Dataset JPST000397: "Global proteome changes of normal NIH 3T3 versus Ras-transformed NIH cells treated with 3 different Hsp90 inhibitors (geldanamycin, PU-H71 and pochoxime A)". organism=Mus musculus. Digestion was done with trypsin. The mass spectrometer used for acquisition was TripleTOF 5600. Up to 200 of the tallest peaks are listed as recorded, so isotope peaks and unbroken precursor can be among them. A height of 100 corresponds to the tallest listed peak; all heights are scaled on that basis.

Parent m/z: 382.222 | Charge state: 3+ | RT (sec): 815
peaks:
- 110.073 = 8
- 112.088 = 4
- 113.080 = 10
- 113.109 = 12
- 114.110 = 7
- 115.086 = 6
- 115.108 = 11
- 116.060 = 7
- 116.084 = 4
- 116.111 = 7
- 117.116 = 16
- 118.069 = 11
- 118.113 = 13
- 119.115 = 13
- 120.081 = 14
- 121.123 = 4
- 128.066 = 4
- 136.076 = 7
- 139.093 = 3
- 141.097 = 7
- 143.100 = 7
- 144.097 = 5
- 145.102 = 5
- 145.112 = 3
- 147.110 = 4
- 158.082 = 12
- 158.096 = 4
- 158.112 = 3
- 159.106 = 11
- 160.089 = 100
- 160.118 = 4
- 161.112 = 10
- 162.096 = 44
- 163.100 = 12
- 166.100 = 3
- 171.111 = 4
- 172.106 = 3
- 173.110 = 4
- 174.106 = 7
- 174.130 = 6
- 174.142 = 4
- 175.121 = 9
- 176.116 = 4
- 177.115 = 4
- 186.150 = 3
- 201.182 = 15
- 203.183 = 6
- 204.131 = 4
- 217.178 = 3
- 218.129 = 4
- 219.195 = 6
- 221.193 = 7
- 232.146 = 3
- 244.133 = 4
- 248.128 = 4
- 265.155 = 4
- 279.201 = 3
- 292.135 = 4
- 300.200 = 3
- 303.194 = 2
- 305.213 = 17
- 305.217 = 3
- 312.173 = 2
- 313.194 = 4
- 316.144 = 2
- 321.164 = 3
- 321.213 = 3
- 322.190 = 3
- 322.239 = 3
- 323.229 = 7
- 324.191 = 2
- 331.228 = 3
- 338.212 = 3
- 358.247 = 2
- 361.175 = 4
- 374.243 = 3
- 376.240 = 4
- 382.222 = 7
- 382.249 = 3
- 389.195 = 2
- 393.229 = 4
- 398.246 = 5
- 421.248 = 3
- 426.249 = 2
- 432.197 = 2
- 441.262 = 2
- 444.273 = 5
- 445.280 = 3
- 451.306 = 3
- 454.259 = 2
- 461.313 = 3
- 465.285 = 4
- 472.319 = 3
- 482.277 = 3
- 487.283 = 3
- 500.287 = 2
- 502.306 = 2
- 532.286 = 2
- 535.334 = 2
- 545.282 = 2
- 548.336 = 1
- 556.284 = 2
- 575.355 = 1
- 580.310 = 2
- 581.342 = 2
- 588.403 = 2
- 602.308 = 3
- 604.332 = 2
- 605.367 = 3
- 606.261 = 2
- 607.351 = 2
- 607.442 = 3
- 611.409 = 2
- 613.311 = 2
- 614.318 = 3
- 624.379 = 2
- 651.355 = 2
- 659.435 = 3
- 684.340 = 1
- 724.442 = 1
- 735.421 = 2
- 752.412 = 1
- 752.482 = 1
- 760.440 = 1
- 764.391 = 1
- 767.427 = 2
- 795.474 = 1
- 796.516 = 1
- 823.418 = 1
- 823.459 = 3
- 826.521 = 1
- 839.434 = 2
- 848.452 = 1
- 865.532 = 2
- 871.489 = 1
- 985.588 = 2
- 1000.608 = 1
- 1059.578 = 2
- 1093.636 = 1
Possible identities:
- [iTRAQ8plex]-RAGYAFR, 90%
Mods: an iTRAQ 8-plex tag on the N-terminus
Formula: C45[13C]7H81N16[15N]O12
Monoisotopic mass: 1143.6456 Da
Explained intensity: 20%
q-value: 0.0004
Precursor neutral mass: 1143.644 Da
Order taken from the database: none
Peaks accounted for:
112.088,immonium R-17
113.109,reporter
114.110,reporter
115.108,reporter
116.111,reporter
117.116,reporter
118.113,reporter
119.115,reporter
121.123,reporter
136.076,immonium Y
175.121,y1
305.213,whole tag
322.190,y2
382.222,precursor^3+
393.229,y3
461.313,b1
556.284,y4
613.311,y5
684.340,y6
735.421,b4-17
823.459,b5